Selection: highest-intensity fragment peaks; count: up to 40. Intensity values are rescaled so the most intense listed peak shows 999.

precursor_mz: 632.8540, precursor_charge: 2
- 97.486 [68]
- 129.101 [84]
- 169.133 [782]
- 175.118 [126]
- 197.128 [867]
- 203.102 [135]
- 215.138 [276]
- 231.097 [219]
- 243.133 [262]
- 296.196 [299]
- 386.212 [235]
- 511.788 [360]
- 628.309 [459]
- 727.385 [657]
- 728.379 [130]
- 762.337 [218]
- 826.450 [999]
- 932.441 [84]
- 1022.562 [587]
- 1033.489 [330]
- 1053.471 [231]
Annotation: {"169.133": "int PV-CO", "175.118": "y1", "197.128": "int PV", "215.138": "a2", "243.133": "b2", "296.196": "int PVV", "386.212": "y3", "511.788": "y9 2+", "628.309": "y5", "727.385": "y6", "826.450": "y7", "1022.562": "y9"}
Potential peptides:
  LEPVVVNQPNR (0.99)
Formula: C55H93N17O17; Monoisotopic mass: 1263.6935 Da; Precursor error: -0.1 ppm; Cleavages seen: 6 of 10; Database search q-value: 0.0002; Protein: EH domain-containing and endocytosis protein 1 (EDE1, P34216); Position in protein: 226-236; Residues the ladder does not order: L1-E2, P3-V4, N7-Q8, P9-N10

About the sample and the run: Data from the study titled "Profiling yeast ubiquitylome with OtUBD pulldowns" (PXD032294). The specimen is from Saccharomyces cerevisiae. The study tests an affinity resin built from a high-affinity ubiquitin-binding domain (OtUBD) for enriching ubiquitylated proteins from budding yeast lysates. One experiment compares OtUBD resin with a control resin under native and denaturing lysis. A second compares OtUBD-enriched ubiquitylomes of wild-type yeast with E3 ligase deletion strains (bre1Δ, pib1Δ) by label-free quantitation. Sample conditions: material: whole cell lysate, affinity pulldown eluate; medium: YPD; time: mid-exponential phase. The proteins underwent trypsin digestion. Acquisition was done on Q Exactive.